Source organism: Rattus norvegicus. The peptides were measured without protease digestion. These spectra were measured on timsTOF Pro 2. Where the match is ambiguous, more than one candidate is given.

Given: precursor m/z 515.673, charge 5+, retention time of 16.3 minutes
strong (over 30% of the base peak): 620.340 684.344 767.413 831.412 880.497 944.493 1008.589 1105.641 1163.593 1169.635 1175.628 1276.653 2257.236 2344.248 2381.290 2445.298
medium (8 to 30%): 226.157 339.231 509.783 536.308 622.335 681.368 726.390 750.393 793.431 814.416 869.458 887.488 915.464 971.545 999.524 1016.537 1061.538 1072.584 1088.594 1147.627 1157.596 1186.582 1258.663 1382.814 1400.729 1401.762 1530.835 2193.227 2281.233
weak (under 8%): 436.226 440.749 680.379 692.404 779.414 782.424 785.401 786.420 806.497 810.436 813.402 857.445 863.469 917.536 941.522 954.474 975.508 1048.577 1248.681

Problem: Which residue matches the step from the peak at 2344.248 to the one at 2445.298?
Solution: Taking the difference yields 101.050, in agreement with threonine (T), residue mass 101.048.

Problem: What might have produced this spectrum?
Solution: [+42.0106]-STSFARKSHTFLPKIFFRKM[+15.9949]S (confidence 99%)

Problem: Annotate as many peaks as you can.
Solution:
| m/z | ion |
|---|---|
| 226.157 | PK internal |
| 339.231 | LPK internal |
| 620.340 | y5-CH4SO |
| 680.379 | y16 3+ |
| 684.344 | y5 |
| 767.413 | y6-CH4SO |
| 813.402 | y6-H2O |
| 831.412 | y6 |
| 863.469 | b15-H2O 2+ |
| 869.458 | y14-NH3 2+ |
| 880.497 | y7-CH4SO |
| 944.493 | y7 |
| 1008.589 | y8-CH4SO |
| 1072.584 | y8 |
| 1088.594 | b18-H2O 2+ |
| 1105.641 | y9-CH4SO |
| 1169.635 | y9 |
| 1530.835 | y12 |
| 2193.227 | y18-CH4SO |
| 2257.236 | y18 |
| 2344.248 | y19 |
| 2381.290 | y20-CH4SO |
| 2445.298 | y20 |

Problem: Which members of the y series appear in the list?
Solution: y5, y6, y7, y8, y9, y12, y16, y18, y19 and y20.

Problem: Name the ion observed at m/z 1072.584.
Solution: m/z 1072.584 represents y8, namely the last 8 residues (KIFFRKMS), charge 1+.

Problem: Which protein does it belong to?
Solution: 2',3'-cyclic-nucleotide 3'-phosphodiesterase (Cnp, P13233), residues 2 to 22.